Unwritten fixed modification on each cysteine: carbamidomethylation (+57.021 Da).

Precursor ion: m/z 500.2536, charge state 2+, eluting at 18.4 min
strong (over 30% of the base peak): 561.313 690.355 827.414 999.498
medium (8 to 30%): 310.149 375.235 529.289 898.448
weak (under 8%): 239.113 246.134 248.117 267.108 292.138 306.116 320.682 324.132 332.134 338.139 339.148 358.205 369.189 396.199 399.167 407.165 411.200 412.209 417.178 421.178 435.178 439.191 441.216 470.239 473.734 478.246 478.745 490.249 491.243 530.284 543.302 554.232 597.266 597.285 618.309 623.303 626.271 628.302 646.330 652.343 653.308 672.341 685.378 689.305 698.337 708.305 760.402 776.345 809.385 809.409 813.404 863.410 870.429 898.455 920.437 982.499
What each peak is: y3 (375.235); y4 (561.313); y5 (690.355); y6 (827.414); y7 (898.455); b3 (310.149); b4 (439.191); y3-NH3 (358.205); y4-H2O (543.302); y5-H2O (672.341); y6-H2O (809.409); y7-NH3^2+ (441.216); b3-H2O (292.138); b4-H2O (421.178); b6-H2O (708.305); a4 (411.200); prec-H2O^2+ (491.243); prec (999.498); int HE-CO (239.113); int HE (267.108); int EWT-H2O (399.167); int EWT (417.178); int HEWT (554.232)
Proposed peptide: TAHEWTVR - 0.99
Molecular formula: C44H66N14O13
Explained intensity: 76%
Bonds covered: 5 of 7
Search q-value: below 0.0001
From protein: Major facilitator superfamily (MFS) profile domain-containing protein (CCNA_02742, A0A0H3CD00)
Protein positions: 220-227
Organism: Caulobacter vibrioides
Order not fixed by the main ion series: T6-R8

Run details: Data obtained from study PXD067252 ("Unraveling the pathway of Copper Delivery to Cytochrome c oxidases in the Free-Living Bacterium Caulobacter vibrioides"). Taxon: Caulobacter vibrioides NA1000. Washed cell pellets lysed by pressure disruption with 0.01% SDS; FASP with DTT/iodoacetamide and overnight trypsin digestion; nanoElute C18 25 cm nano-LC coupled to timsTOF Pro, DDA-PASEF, Mascot search. Sample details: strain: NA1000; material: whole cells. Digestion of the proteins employed trypsin. Measurements were performed with timsTOF Pro as the instrument.